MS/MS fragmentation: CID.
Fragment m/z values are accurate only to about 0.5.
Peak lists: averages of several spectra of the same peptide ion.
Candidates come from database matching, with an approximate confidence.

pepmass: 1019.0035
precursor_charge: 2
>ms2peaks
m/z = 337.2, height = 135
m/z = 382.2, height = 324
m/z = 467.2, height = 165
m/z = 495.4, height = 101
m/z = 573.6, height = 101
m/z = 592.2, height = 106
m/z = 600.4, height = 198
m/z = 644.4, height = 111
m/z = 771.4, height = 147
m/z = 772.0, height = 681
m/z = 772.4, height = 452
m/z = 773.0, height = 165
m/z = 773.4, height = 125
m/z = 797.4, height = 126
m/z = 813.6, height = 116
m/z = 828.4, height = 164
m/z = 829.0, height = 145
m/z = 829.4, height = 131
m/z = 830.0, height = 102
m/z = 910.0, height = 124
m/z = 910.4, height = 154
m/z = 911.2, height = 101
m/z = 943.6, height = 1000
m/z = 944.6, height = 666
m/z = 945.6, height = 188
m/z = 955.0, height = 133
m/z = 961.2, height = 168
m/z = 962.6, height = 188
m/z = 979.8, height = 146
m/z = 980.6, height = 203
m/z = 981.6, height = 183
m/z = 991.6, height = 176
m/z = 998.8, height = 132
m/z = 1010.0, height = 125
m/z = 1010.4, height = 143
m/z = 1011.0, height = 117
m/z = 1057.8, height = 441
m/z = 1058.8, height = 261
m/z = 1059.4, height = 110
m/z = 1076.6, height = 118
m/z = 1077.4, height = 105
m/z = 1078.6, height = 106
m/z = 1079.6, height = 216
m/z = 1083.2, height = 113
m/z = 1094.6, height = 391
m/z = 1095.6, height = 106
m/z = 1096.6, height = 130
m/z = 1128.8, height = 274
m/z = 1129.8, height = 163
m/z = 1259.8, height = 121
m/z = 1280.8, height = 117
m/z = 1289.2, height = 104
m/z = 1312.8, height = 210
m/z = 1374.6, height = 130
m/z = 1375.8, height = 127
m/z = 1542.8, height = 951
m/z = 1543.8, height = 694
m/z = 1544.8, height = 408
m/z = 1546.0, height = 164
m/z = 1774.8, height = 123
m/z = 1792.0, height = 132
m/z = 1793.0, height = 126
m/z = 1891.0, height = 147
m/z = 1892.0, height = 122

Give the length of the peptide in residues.
Its length is 19 residues.

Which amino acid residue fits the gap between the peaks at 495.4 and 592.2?
Observed difference: 96.8. Matching residue: proline (P). Residue mass: 97.1.

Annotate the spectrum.
382.2	b3
495.4	b4
573.6	y5
592.2	b5
644.4	y6
772.0	y15^2
828.4	y16^2 or y8-18
910.0	y17^2
943.6	y9
944.6	y9 M+1
962.6	b9-18
980.6	b9
1010.4	precursor-18^2
1057.8	y10
1058.8	y10 M+1
1076.6	b10-18
1094.6	b10
1095.6	b10 M+1
1128.8	y11
1129.8	y11 M+1
1259.8	y12
1374.6	y13
1542.8	y15
1543.8	y15 M+1
1774.8	b17-17
1792.0	b17
1793.0	b17 M+1
1891.0	b18
1892.0	b18 M+1

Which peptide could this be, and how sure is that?
AFYIPADMANPSDADLVVK, probability 99%